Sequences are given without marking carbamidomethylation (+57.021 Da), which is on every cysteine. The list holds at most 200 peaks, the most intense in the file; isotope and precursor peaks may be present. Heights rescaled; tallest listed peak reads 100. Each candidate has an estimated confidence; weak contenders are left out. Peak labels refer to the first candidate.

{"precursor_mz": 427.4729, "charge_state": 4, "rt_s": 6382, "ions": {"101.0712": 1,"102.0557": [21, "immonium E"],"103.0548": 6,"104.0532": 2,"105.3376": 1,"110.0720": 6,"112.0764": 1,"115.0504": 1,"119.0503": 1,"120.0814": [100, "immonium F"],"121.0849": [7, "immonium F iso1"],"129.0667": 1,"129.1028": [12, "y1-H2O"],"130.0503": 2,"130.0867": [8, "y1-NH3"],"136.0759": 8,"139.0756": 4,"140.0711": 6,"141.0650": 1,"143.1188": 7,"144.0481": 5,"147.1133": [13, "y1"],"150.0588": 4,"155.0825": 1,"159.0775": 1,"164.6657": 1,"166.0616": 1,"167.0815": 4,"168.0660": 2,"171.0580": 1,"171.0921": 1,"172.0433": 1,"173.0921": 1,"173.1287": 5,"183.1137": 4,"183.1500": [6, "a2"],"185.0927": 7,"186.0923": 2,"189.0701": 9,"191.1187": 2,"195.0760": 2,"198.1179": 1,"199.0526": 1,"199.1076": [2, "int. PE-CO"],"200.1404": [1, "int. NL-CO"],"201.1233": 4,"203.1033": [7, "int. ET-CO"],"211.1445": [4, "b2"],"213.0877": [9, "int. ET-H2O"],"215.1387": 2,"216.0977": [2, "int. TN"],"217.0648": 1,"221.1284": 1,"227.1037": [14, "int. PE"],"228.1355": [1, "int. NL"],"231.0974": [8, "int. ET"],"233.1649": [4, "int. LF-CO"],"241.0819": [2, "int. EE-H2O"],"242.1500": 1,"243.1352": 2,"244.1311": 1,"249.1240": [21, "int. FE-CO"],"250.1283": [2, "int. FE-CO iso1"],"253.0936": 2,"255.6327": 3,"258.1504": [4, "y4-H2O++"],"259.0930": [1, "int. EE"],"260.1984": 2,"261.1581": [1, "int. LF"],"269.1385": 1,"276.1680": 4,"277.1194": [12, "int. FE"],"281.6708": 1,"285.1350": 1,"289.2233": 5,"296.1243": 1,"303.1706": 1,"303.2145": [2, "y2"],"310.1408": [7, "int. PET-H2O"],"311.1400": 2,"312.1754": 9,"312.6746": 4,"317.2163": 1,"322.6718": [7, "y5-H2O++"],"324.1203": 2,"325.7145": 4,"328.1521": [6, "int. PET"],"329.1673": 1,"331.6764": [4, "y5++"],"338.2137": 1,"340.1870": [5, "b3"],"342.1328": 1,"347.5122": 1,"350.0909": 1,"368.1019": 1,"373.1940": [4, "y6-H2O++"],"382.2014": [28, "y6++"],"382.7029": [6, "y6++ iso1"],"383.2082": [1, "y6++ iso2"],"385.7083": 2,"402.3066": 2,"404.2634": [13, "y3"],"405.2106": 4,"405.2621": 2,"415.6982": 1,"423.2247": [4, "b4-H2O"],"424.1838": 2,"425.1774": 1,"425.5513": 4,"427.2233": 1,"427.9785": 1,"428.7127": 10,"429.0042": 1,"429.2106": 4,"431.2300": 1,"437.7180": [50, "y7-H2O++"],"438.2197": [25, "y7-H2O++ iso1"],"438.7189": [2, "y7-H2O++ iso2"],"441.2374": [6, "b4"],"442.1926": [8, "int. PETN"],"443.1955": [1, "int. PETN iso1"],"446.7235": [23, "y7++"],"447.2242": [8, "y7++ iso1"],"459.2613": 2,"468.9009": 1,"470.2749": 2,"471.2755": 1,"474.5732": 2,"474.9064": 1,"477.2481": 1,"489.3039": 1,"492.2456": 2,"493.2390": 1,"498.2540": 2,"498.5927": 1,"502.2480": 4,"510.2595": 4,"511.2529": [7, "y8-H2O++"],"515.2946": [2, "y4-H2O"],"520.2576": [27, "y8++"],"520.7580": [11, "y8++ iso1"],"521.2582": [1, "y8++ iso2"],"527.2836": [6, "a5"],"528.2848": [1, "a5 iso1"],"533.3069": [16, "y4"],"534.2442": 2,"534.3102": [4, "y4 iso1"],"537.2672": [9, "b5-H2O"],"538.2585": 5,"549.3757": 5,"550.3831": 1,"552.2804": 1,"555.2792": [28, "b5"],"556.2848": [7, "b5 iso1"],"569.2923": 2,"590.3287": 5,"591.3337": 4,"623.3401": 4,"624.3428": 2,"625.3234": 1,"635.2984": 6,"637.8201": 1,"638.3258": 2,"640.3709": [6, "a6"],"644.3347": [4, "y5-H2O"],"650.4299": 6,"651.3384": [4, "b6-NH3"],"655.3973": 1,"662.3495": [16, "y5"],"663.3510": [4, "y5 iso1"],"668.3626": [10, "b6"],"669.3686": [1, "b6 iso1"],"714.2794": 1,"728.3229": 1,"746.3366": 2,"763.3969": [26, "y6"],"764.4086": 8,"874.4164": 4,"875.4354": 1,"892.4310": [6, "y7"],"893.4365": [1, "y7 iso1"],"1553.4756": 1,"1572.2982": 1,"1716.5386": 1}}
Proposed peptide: LPETNLFETEETRK (99%)
Modifications: none; Elemental formula: C74H119N19O27; Error: +6.0 ppm; Intensity explained: 70%; Backbone bonds with an ion: 12 of 13; Protein: Lysine--tRNA ligase (KARS1, Q15046); Location: 408-421; Taxon: Homo sapiens; Observed mass: 1705.862 Da; Order taken from the database: L1-P2

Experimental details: Source species: Homo sapiens. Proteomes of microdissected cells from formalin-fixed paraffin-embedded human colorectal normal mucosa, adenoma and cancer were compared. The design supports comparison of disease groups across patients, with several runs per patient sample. The sample: material: colorectal tissue, microdissected cells (FFPE); clinical group: adenoma. Proteins were proteolysed with trypsin. Dissociation method: HCD.